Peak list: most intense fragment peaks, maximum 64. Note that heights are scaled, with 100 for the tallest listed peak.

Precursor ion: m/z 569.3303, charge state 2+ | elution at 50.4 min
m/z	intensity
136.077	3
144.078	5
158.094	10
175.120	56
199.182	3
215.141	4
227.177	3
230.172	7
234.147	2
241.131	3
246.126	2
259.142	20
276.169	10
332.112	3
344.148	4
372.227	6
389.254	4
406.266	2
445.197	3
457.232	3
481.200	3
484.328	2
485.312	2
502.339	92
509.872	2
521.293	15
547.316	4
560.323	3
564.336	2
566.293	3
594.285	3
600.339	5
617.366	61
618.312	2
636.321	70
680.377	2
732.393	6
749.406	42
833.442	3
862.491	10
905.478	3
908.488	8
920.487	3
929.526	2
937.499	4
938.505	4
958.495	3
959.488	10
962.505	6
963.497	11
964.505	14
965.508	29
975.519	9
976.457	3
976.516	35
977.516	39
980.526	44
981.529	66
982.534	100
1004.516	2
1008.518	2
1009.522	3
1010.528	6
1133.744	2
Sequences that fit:
  (tmtpro)-TDDLITR, 0.99
Mass error: +8.7 ppm | Cleavages seen: 6 of 6 | Species: Mus musculus
Fragment assignments:
ion	m/z
y1	175.120
y2	276.169
y3	389.254
y4	502.339
y5	617.366
y6	732.393
b1	406.266
b2	521.293
b3	636.321
b4	749.406
b5	862.491
y1-NH3	158.094
y2-NH3	259.142
y3-NH3	372.227
y4-H2O	484.328
y4-NH3	485.312
y5-NH3	600.339
b3-H2O	618.312
prec-H2O^2+	560.323
LI-CO internal	199.182
IT internal	215.141
LI internal	227.177
DDL internal	344.148
DDLI internal	457.232

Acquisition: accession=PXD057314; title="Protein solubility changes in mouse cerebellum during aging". The specimen is from Mus musculus. Conditions of this sample: run type: fraction series; material: cerebellum; fraction: 42. enzyme=trypsin. Recorded with HCD fragmentation (instrument: Orbitrap Exploris 480).